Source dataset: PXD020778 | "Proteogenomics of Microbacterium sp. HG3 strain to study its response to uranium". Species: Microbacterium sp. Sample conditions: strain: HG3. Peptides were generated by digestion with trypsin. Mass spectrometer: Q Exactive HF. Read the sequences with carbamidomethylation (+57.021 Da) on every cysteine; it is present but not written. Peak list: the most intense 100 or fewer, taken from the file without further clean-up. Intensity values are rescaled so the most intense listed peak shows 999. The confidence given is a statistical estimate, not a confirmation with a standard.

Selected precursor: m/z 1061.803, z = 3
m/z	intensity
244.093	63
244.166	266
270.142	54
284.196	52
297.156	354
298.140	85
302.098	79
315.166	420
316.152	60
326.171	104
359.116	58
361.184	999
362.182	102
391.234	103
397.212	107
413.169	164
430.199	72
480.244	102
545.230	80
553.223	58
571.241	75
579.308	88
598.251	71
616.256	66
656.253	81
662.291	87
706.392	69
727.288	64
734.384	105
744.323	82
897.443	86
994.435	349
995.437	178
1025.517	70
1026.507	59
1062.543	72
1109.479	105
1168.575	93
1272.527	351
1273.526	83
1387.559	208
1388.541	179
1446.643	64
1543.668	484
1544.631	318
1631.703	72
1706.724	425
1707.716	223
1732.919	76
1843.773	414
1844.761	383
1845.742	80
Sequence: NSLDDAGAPLDATVHYGVDYDNAFWDGER (99%)
Elemental formula: C139H195N37O50
Monoisotopic mass: 3182.3854 Da
Share of listed intensity explained: 73%
Precursor neutral mass: 3182.387 Da
Fragment assignments:
mz,ion
244.093,internal DAG
297.156,b3-H2O
298.140,b3-NH3
302.098,internal DDA
315.166,b3
316.152,internal SLD
326.171,internal PLD
361.184,y3
397.212,internal APLD
413.169,b4-NH3
430.199,b4
545.230,b5
598.251,b6-H2O
616.256,b6
656.253,b7-NH3
662.291,y5
727.288,b8-NH3
744.323,b8
994.435,y8
995.437,y8 13C
1109.479,y9
1272.527,y10
1273.526,y10 13C
1387.559,y11
1543.668,y13
1706.724,y14
1707.716,y14 13C
1843.773,y15
1844.761,y15 13C